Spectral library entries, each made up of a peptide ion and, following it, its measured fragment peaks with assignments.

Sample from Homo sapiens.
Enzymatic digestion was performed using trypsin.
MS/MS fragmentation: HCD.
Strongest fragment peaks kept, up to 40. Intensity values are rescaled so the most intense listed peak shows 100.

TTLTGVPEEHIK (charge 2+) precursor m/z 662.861
	1122.620 / 14 <y10>
	1009.534 / 38 <y9>
	949.440 / 10
	908.485 / 31 <y8>
	863.422 / 6
	851.464 / 7 <y7>
	814.792 / 6
	789.405 / 6
	752.395 / 100 <y6>
	674.380 / 5
	606.289 / 13 <int(PEEHI)>
	555.314 / 6 <b6-H2O>
	537.302 / 5
	526.299 / 6 <y4>
	493.205 / 8 <int(PEEH)>
	456.244 / 6 <b5-H2O>
	438.235 / 6
	417.233 / 6 <b4>
	397.255 / 10 <y3>
	343.235 / 9
	298.177 / 24 <b3-H2O>
	273.072 / 7
	272.160 / 6 <int(LTG)>
	258.144 / 6 <int(TGV)>
	254.150 / 5 <int(GVP)>
	246.181 / 6
	245.077 / 10
	215.139 / 11 <int(TL)>
	203.103 / 25 <b2>
	187.144 / 7 <int(TL-CO)>
	185.092 / 22 <b2-H2O>
	175.107 / 15 <a2>
	158.045 / 12
	157.098 / 5 <int(GV)>
	147.113 / 24 <y1>
	130.087 / 22 <y1-NH3>
	130.050 / 11
	129.103 / 14 <y1-H2O>
	120.081 / 6
	102.056 / 6 <Imm-E>
Est. probability: 0.99